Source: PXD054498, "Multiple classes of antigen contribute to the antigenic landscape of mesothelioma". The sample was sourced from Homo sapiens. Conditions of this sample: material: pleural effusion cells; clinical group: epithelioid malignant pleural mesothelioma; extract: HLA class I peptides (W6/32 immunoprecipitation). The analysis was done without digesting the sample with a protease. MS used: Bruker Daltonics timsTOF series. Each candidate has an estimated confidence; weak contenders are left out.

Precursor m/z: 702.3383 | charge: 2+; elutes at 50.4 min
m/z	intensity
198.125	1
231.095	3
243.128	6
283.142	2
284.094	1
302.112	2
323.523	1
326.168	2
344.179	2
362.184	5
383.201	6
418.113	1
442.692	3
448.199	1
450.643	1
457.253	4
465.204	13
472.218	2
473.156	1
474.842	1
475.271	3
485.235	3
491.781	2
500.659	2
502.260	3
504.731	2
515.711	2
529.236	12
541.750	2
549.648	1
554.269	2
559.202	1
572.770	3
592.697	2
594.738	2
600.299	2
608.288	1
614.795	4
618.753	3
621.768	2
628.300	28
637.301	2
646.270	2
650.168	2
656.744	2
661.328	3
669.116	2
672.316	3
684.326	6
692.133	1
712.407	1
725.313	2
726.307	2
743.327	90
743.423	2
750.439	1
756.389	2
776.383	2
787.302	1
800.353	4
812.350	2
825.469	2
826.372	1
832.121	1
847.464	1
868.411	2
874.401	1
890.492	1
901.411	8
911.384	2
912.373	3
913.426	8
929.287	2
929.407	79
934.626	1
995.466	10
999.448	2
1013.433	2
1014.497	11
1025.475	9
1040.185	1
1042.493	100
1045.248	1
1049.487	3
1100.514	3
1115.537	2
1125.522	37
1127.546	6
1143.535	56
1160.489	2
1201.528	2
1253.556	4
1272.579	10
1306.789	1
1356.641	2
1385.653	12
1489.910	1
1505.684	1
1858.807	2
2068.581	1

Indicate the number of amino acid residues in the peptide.
The peptide has 11 residues.

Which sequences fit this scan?
RENEVDWLTEL (confidence 99%)

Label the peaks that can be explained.
  231.095 TE internal
  243.128 y2-H2O
  302.112 DW internal
  344.179 y3-H2O
  362.184 y3
  457.253 y4-H2O
  465.204 b7(2+)
  475.271 y4
  529.236 b4
  600.299 a5
  628.300 b5
  725.313 b6-H2O
  726.307 b6-NH3
  743.327 b6
  776.383 y6
  901.411 a7
  911.384 b7-H2O
  912.373 b7-NH3
  929.407 b7
  1014.497 a8
  1025.475 b8-NH3
  1042.493 b8
  1100.514 y9-H2O
  1115.537 a9
  1125.522 b9-H2O
  1143.535 b9
  1272.579 b10

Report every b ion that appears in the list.
b4, b5, b6, b7, b8, b9 and b10.

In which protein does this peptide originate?
HMG box-containing protein 1 (HBP1, O60381), residues 104 to 114.

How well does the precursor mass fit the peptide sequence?
The calculated m/z comes out at 702.3437, for an error of -7.7 ppm.

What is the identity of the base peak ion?
The ion b8 accounts for m/z 1042.493: the first 8 residues (RENEVDWL), charge 1+.